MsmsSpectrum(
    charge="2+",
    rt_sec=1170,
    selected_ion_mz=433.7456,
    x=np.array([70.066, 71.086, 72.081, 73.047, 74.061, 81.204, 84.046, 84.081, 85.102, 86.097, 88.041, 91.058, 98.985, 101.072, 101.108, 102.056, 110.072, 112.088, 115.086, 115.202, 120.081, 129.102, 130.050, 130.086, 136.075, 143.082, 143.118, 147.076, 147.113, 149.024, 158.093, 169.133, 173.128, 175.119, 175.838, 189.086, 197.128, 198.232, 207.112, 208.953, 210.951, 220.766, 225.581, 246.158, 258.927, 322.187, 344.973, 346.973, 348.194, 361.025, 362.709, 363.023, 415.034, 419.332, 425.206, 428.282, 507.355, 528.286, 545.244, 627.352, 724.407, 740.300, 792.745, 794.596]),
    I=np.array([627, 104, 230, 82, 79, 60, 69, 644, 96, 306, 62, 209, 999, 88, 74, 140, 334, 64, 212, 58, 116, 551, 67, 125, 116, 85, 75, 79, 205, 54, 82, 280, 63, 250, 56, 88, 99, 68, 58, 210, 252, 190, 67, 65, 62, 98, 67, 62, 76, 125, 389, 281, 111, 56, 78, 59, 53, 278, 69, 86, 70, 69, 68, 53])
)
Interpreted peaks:
175.119 → y1 +R
528.286 → y4 +QQP
627.352 → y5 +V
724.407 → y6 +P
362.709 → y6++
143.082 → b2 +AA
158.093 → y1-NH3
115.086 → a2
70.066 → imm(P)
72.081 → imm(V)
84.046 → imm(Q-NH3)
101.072 → imm(Q)
112.088 → imm(R-NH3)
Interpretation: AAPVQQPR - 0.95
Modified residues: none | Precursor error: -0.4 ppm | From protein: Cyclin-A2 (CCNA2, P20248) | Position in protein: 38-45 | Species: Homo sapiens | Measured neutral mass: 865.477 Da

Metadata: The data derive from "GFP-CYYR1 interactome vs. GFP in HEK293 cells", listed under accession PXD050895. Origin (species): Homo sapiens. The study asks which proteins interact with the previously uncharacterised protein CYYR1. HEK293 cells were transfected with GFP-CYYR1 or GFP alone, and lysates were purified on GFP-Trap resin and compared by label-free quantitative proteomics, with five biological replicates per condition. The sample: strain: HEK293; material: cell lysate; extract: GFP-Trap affinity pull-down. The digesting enzyme was trypsin. Spectra were acquired by HCD fragmentation; the instrument was Q Exactive HF-X.